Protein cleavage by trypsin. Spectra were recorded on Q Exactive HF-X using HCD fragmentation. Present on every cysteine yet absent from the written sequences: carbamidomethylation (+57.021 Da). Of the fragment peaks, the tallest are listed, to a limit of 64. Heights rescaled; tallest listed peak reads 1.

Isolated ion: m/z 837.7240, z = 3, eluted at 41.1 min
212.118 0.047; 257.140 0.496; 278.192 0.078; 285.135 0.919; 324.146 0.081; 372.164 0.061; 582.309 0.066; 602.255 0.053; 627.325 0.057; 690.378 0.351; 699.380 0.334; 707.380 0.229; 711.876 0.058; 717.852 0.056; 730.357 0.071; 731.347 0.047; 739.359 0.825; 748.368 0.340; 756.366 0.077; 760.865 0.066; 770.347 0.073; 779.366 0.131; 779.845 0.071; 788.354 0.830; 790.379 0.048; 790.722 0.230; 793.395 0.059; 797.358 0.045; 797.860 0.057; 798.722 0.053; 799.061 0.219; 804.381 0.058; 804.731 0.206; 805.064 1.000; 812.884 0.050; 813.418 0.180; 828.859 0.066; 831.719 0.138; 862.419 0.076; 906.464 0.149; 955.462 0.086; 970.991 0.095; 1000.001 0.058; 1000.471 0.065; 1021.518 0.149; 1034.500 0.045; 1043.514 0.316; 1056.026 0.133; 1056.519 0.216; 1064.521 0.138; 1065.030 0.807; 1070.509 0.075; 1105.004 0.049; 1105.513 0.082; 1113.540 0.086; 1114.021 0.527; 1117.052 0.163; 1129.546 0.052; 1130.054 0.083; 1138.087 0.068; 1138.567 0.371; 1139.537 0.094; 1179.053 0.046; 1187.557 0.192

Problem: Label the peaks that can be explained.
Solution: 805.064 [p-H3PO4+++]; 285.135 [b2]; 788.354 [b7]; 1065.030 [y19-H3PO4++]; 1114.021 [y19++]; 257.140 [a2]; 1138.567 [y20-H3PO4++]; 707.380 [y12-H3PO4++]; 1187.557 [y20++]; 813.418 [y14-H3PO4++]; 906.464 [y16-H3PO4++]; 1021.518 [y18-H3PO4++]; 831.719 [p-H2O+++]; 970.991 [y17-H3PO4++]; 955.462 [y16++]; 1105.513 [y19-NH3++]; 278.192 [y2]; 756.366 [y12++]; 862.419 [y14++]; 1070.509 [y18++]; 770.347 [b7-H2O]; 372.164 [b3]; 627.325 [y10++]; 602.255 [b5]; 1105.004 [y19-H2O++]; 1179.053 [y20-NH3++]; 1034.500 [y8]

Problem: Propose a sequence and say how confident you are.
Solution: HFSTESVPDEEGR[Label:13C(6)]QS[Phospho]PAMR[Label:13C(6)]PR[Label:13C(6)]
Conf.: firm

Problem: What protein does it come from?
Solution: Microtubule-associated serine/threonine-protein kinase 2 (MAST2, Q6P0Q8), residues 276 to 296.

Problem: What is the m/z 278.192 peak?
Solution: What appears at m/z 278.192 is y2, namely the last 2 residues (PR), charge 1+.